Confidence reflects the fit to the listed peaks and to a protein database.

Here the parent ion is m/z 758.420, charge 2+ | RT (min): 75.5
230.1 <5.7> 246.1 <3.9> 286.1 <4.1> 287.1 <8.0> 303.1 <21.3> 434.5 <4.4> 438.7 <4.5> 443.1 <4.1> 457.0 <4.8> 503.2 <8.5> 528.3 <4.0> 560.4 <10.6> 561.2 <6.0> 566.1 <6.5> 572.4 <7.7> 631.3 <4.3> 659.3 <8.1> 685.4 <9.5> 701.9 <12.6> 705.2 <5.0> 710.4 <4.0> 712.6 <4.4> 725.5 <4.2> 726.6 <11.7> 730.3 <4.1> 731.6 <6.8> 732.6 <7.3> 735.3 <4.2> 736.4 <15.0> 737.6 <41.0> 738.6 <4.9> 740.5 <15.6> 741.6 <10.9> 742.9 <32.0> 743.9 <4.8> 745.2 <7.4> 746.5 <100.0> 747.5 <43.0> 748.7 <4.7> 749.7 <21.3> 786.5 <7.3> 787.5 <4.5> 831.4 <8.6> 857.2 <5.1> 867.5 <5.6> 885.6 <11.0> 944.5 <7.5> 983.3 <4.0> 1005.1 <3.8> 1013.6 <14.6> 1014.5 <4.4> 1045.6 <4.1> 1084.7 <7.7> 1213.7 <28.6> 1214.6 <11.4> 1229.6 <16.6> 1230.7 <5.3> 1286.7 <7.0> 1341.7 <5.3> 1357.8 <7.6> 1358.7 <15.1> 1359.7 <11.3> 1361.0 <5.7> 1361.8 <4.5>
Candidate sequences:
1) (+229.16)-GPSTLTVQAEQR - 99%
Mods: a TMT 6/10/11-plex tag on the N-terminus
Chemical formula: C61[13C]4H111N18[15N]O22
Theoretical neutral mass: 1514.8256 Da
Explained intensity: 33%
Bond coverage: 10 of 11
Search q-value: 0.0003
Protein match: Transmembrane protein 200A (TMEM200A, Q86VY9)
Organism: Homo sapiens
Residues the ladder does not order: P2-S3
Marked peaks:
y2-NH3: 286.1
b1: 287.1
y2: 303.1
y4: 503.2
b4: 572.4
y5: 631.3
b5: 685.4
y6: 730.3
precursor-H2O++: 749.7
b6: 786.5
b6 iso1: 787.5
y7: 831.4
b7-H2O: 867.5
b7: 885.6
y8: 944.5
b8: 1013.6
b8 iso1: 1014.5
y9: 1045.6
b9: 1084.7
b10: 1213.7
b10 iso1: 1214.6
y11: 1229.6
y11 iso1: 1230.7
b11: 1341.7

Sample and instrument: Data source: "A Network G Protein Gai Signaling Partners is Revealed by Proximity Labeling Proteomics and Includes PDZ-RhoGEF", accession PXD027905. The sample under study is from Homo sapiens. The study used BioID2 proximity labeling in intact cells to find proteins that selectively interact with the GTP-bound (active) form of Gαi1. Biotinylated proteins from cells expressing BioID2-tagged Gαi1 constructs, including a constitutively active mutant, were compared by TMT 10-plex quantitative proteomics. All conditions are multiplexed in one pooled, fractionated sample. The peptides come from proteins digested with trypsin. The peptide ions were fragmented by CID; the mass spectrometer was Orbitrap Fusion. Fragment m/z values are accurate only to about 0.5.